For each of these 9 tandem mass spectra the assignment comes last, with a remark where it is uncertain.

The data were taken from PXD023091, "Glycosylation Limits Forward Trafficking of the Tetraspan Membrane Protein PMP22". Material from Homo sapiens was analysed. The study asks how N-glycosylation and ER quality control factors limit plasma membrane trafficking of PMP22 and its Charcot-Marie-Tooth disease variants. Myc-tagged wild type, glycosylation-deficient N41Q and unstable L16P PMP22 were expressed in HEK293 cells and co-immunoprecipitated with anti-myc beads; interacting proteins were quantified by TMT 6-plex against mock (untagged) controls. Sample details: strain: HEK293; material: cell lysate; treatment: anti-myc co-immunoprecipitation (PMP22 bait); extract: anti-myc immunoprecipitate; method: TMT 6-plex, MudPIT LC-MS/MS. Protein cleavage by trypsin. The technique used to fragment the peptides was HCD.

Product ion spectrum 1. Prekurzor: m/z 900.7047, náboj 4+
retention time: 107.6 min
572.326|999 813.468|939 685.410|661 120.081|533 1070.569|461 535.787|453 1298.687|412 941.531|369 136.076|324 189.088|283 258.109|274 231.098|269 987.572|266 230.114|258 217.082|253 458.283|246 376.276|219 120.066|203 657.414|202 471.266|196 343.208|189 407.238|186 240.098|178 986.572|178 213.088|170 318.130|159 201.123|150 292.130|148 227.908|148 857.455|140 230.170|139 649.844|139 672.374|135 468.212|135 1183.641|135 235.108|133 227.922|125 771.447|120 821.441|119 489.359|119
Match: [TMT6plex]-LDNLQQEIDFLTALYQAELSQMQTQISET, 90%
Fragment assignments: y1 (120.066), b2 (458.283), b3 (572.326), b4 (685.410), b5 (813.468), b6 (941.531), b7 (1070.569), b9 (1298.687), y2-H2O (231.098), y3-H2O (318.130), a4 (657.414), internal SE-CO (189.088), internal LS (201.123), internal SE (217.082), internal QT (230.114), internal QE-H2O (240.098), internal QE (258.109), internal YQ (292.130), Imm-F (120.081), Imm-Y (136.076), whole tag (230.170)

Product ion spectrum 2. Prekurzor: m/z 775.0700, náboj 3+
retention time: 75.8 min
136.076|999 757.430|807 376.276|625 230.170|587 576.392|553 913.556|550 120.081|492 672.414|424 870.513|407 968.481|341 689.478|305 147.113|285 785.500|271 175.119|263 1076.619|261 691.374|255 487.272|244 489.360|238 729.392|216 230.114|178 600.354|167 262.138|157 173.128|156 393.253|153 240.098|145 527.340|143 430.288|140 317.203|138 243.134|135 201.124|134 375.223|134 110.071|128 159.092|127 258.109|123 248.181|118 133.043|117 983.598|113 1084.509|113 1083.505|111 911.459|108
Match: [TMT6plex]-SPITELLEQN[Deamidated]GGYGSATLSR, 98%
Fragment assignments: y1 (175.119), y7 (691.374), y9 (911.459), y10 (968.481), y11 (1083.505), b1 (317.203), b3 (527.340), b5 (757.430), b6 (870.513), b7 (983.598), Imm-Y (136.076), whole tag (230.170), y11 M+1 (1084.509)

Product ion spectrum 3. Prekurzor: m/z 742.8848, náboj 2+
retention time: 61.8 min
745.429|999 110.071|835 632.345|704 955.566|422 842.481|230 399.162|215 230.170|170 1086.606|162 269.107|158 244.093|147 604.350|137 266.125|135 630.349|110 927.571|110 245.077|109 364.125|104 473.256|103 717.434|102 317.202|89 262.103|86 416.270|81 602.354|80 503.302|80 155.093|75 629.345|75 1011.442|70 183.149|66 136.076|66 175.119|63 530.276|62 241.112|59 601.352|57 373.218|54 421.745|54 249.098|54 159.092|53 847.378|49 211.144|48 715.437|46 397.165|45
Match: [TMT6plex]-SVSELPIMHQD, 99%
Fragment assignments: y2 (262.103), y3 (399.162), b1 (317.202), b2 (416.270), b3 (503.302), b4 (632.345), b5 (745.429), b6 (842.481), b7 (955.566), b8 (1086.606), y2-H2O (244.093), y2-NH3 (245.077), a4 (604.350), a5 (717.434), a7 (927.571), internal LP-CO (183.149), internal LP (211.144), internal MH-CO (241.112), internal HQ (266.125), internal MH (269.107), internal MHQ (397.165), Imm-H (110.071), whole tag (230.170)

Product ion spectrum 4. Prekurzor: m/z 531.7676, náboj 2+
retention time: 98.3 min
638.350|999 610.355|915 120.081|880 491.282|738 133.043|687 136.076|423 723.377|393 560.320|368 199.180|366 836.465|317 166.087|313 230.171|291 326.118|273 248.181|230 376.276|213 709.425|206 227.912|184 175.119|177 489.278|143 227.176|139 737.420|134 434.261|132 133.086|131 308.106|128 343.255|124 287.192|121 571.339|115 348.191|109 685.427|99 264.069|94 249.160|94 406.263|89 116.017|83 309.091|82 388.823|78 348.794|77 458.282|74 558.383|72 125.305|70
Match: [TMT6plex]-GFGFVC[Carbamidomethyl]F, 99%
Fragment assignments: y1 (166.087), y2 (326.118), b1 (287.192), b2 (434.261), b3 (491.282), b4 (638.350), b5 (737.420), y2-H2O (308.106), a2 (406.263), a4 (610.355), a5 (709.425), Imm-F (120.081), Imm-C(cam) (133.043), whole tag (230.171)

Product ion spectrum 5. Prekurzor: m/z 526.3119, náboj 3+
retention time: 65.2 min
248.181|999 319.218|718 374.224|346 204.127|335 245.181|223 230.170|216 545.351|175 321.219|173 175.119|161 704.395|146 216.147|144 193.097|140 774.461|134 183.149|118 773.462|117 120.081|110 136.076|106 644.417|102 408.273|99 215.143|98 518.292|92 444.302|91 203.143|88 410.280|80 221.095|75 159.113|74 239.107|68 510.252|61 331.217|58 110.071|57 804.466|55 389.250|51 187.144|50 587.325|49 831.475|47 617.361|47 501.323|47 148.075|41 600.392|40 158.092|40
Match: [TMT6plex]-TLTVEVSVETIR selected as M+1, 99%
Fragment assignments: y1 (175.119), y3 (389.250), y4 (518.292), y5 (617.361), y6 (704.395), b1 (331.217), b2 (444.302), b3 (545.351), b4 (644.417), b5 (773.462), y1-NH3 (158.092), whole tag (230.170), b5 M+1 (774.461)

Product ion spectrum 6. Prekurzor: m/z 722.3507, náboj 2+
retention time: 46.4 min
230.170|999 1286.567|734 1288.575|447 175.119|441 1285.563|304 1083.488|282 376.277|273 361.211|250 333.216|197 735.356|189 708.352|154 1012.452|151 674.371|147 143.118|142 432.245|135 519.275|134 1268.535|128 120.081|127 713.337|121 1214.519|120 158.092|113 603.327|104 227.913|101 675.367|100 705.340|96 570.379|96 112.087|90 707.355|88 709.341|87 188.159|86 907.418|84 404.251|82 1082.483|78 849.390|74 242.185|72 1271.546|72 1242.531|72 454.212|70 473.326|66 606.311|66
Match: [TMT6plex]-MASSENGTNFR selected as M+1, 99%
Fragment assignments: y1 (175.119), y6 (708.352), y10 (1082.483), b1 (361.211), b2 (432.245), b3 (519.275), b4 (606.311), b5 (735.356), b6 (849.390), y1-NH3 (158.092), a1 (333.216), a2 (404.251), a5 (707.355), precursor-NH3²⁺ (713.337), Imm-R-NH3 (112.087), Imm-F (120.081), whole tag (230.170), y10 M+1 (1083.488)

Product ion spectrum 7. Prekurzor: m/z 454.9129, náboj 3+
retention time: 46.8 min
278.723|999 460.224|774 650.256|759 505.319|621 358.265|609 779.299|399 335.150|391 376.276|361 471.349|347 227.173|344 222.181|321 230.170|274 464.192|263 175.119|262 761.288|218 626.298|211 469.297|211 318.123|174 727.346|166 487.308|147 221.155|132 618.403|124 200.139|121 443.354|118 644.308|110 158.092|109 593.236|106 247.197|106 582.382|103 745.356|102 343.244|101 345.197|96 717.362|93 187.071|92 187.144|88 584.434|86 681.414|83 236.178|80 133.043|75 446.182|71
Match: [TMT6plex]-KLLEGEEC[Carbamidomethyl]R, 80% or K[TMT6plex]LLEGEEC[Carbamidomethyl]R, 15%
The site of the modification is ambiguous.
Fragment assignments (best match): y1 (175.119), y2 (335.150), y3 (464.192), y4 (593.236), y5 (650.256), y6 (779.299), b1 (358.265), b2 (471.349), b2²⁺ (236.178), b3 (584.434), y1-NH3 (158.092), y2-NH3 (318.123), y3-H2O (446.182), y6-H2O (761.288), b2-H2O²⁺ (227.173), a2 (443.354), internal EG (187.071), Imm-C(cam) (133.043), whole tag (230.170)

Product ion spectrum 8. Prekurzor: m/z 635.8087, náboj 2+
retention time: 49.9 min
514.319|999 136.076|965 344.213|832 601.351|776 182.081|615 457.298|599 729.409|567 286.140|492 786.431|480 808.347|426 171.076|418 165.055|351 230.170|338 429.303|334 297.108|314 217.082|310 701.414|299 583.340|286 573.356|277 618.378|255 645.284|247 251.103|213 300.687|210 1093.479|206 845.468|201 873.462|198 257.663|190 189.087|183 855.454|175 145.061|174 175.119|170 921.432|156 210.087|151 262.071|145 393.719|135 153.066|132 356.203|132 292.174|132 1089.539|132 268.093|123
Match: [TMT6plex]-NIGSQGSTDY, 99%
Fragment assignments: y1 (182.081), y2 (297.108), b1 (344.213), b2 (457.298), b3 (514.319), b4 (601.351), b5 (729.409), b6 (786.431), b7 (873.462), b9 (1089.539), b4-H2O (583.340), b7-H2O (855.454), a2 (429.303), a4 (573.356), a5 (701.414), a7 (845.468), internal GS (145.061), internal ST-H2O (171.076), internal ST (189.087), internal TD (217.082), Imm-Y (136.076), whole tag (230.170)

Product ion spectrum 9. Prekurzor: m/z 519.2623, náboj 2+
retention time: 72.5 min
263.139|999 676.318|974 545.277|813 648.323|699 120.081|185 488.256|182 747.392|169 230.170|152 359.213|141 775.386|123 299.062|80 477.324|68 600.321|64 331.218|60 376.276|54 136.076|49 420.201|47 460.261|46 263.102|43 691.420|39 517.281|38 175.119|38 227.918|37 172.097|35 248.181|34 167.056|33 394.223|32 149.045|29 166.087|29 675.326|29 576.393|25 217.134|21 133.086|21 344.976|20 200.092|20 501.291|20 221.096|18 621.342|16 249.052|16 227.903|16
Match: [TMT6plex]-EEGMVPF, 98%
Fragment assignments: y1 (166.087), y2 (263.139), b1 (359.213), b2 (488.256), b3 (545.277), b4 (676.318), b5 (775.386), a1 (331.218), a2 (460.261), a3 (517.281), a4 (648.323), a5 (747.392), Imm-F (120.081), whole tag (230.170)